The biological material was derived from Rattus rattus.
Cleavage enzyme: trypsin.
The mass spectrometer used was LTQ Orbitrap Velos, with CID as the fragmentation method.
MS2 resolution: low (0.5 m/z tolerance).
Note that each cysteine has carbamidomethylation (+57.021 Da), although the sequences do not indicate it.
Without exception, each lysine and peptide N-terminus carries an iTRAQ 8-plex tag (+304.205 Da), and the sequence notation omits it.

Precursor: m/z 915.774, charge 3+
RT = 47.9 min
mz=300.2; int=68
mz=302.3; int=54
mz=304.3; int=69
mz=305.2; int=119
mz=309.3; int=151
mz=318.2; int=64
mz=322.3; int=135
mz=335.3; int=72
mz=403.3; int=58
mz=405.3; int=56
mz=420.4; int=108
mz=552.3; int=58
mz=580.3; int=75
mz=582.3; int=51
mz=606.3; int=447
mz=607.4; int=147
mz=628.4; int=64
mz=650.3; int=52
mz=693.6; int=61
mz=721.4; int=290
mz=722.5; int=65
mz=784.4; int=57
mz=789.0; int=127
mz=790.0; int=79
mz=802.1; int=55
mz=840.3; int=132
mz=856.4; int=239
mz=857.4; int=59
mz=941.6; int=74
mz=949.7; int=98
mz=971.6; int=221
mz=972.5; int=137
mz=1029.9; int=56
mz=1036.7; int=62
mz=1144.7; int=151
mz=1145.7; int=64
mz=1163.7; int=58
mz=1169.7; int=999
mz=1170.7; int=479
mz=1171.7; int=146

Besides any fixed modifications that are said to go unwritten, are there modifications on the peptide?
No, none to report.

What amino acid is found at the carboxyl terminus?
Arginine (R).

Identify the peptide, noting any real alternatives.
DCIFTIDPSTARDLDDALSCR, probability 99%

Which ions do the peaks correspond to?
318.2 (y2-NH3), 335.3 (y2), 405.3 (y3-NH3), 420.4 (b1), 552.3 (a2), 580.3 (b2), 606.3 (y5), 607.4 (y5 iso1), 693.6 (b3), 721.4 (y6), 722.5 (y6 iso1), 789.0 (y14++), 840.3 (b4), 941.6 (b5), 949.7 (y8), 1036.7 (b6-H2O), 1163.7 (y20++), 1169.7 (b7), 1170.7 (b7 iso1)

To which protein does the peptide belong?
DIS3-like exonuclease 2 (Dis3l2, A0A0G2K6W6, Rattus norvegicus), residues 389 to 409.

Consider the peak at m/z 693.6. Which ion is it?
The peak at m/z 693.6 belongs to b3, i.e. the first 3 residues (DCI), charge 1+.

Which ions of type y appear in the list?
y2, y5, y6, y8, y14 and y20.

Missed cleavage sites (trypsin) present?
1 skipped, after R12.